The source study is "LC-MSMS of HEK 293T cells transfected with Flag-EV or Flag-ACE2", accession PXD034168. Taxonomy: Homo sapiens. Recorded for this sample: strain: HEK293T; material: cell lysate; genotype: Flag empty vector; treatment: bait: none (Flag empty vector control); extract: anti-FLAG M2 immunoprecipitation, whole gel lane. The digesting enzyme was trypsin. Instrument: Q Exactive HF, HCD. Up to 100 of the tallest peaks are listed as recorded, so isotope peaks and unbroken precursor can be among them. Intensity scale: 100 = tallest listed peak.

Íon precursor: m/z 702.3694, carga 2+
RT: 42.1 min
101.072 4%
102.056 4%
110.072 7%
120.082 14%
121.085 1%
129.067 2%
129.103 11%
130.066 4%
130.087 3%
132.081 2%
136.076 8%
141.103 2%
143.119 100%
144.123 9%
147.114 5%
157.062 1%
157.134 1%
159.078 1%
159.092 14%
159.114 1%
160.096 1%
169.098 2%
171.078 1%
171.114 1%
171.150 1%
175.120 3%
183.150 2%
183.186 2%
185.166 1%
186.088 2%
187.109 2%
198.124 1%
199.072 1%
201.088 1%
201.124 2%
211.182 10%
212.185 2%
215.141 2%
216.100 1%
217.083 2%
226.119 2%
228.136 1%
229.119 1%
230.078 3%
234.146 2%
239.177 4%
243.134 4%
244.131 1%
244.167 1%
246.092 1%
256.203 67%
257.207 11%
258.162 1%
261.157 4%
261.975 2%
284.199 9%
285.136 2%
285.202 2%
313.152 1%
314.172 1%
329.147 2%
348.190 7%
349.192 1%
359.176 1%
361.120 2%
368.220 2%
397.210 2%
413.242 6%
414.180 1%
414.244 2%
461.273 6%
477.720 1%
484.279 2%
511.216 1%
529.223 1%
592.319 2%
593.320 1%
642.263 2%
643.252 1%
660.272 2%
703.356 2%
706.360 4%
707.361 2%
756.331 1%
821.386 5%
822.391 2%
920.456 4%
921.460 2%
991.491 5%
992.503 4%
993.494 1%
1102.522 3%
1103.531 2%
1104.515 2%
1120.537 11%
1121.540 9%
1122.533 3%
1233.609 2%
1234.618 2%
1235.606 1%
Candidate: [+57.0215]-LIEAVDNMLSNK
Match probability: 90%
Also possible: none close
Formula: C59H102N16O21S | Precursor mass error: +8.3 ppm | Matched intensity: 69% | Protein: EH domain-containing protein 4 (EHD4, Q9H223) | Species: Homo sapiens
Interpreted peaks: 102.056: Imm-E, 129.103: y1-H2O, 130.087: y1-NH3, 143.119: a1, 144.123: a1 iso1, 147.114: y1, 171.114: b1, 201.088: internal EA, 201.124: internal LS, 215.141: internal IE-CO, 230.078: internal DN, 243.134: internal IE, 244.131: y2-NH3, 246.092: internal NM, 256.203: a2, 257.207: a2 iso1, 261.157: y2, 284.199: b2, 285.202: b2 iso1, 314.172: internal IEA, 329.147: internal VDN, 348.190: y3, 349.192: y3 iso1, 359.176: internal NML, 361.120: internal DNM, 413.242: b3, 414.244: b3 iso1, 461.273: y4, 484.279: b4, 592.319: y5, 593.320: y5 iso1, 706.360: y6, 707.361: y6 iso1, 821.386: y7, 822.391: y7 iso1, 920.456: y8, 921.460: y8 iso1, 991.491: y9, 1102.522: y10-H2O, 1103.531: y10-H2O iso1, 1120.537: y10, 1121.540: y10 iso1